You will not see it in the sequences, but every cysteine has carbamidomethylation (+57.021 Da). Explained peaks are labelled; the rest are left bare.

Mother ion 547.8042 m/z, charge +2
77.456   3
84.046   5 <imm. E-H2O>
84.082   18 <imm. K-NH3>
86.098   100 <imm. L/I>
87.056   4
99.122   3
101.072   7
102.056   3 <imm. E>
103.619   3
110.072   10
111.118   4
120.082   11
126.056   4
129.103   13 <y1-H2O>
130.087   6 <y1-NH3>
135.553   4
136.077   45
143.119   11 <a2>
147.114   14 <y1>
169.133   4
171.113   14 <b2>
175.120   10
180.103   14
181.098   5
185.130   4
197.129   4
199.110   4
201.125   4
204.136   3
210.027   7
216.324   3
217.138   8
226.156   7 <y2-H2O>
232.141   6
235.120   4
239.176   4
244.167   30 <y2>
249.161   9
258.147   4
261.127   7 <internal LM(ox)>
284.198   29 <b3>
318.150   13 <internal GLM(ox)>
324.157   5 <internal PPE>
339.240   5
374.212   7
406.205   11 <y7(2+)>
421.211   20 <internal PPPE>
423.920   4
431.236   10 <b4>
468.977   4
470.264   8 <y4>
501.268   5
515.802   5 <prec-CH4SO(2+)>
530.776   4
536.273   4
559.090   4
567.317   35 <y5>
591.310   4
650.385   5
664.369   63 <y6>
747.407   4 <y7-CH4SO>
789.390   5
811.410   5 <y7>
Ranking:
#1 LGLM(ox)PPPEPK: 99%
PTMs: oxidation on M4 | Formula: C50H83N11O14S | Calculated mass: 1093.5842 Da | Precursor mass error: +8.8 ppm | Backbone bonds with an ion: 7 of 9 | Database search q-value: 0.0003 | Observed mass: 1093.594 Da

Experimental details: The proteins had been digested by trypsin. Acquired on Q Exactive.